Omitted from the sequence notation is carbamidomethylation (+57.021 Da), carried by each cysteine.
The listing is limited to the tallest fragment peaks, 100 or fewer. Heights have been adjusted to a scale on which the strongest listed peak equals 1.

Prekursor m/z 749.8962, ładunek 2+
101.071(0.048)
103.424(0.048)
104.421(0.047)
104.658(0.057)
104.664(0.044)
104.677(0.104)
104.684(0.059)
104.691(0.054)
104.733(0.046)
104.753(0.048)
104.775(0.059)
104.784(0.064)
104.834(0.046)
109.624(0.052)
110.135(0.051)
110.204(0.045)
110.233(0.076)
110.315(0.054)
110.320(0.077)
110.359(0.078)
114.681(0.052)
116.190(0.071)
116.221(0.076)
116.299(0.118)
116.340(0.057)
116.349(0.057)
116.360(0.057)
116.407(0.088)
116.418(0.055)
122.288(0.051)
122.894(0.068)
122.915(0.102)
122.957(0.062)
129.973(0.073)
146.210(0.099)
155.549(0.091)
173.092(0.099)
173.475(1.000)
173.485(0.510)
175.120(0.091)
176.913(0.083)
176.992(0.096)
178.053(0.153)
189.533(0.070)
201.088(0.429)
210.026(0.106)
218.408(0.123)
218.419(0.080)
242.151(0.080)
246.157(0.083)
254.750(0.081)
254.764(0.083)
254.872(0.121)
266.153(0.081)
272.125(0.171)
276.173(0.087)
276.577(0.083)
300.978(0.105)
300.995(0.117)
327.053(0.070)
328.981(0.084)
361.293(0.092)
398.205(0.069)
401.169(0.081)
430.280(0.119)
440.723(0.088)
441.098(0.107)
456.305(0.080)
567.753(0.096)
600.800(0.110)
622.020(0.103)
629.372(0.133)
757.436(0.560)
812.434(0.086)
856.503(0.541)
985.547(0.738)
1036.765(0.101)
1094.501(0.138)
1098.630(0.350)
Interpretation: AEAELEVQQAALAR, probability 99%
Chemical formula: C63H107N19O23 | Theoretical neutral mass: 1497.7787 Da | Precursor error: -0.6 ppm | Share of listed intensity explained: 34% | Backbone bonds with an ion: 10 of 13 | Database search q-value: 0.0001 | Observed mass: 1497.778 Da
Peak identities: 985.55 y_9, 757.44 y_7, 856.50 y_8, 201.09 b_2, 1098.63 y_10, 272.13 b_3, 629.37 y_6, 430.28 y_4, 173.09 a_2, 175.12 y_1, 246.16 y_2, 401.17 b_4, 101.07 imm. Q

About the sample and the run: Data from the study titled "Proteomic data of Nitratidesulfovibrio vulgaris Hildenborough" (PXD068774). Sample: Nitratidesulfovibrio vulgaris str. Hildenborough. Experimental condition: strain: Hildenborough DSM 644; material: whole cell pellet; treatment: no sulfamethoxazole; dose: 0 µM; medium: hydrogen, acetate, sulfate; time: day 31, late stationary phase; extract: tryptic digest of crude extract. Protease used: trypsin. For these measurements the instrument was Orbitrap Fusion and fragmentation was done by HCD.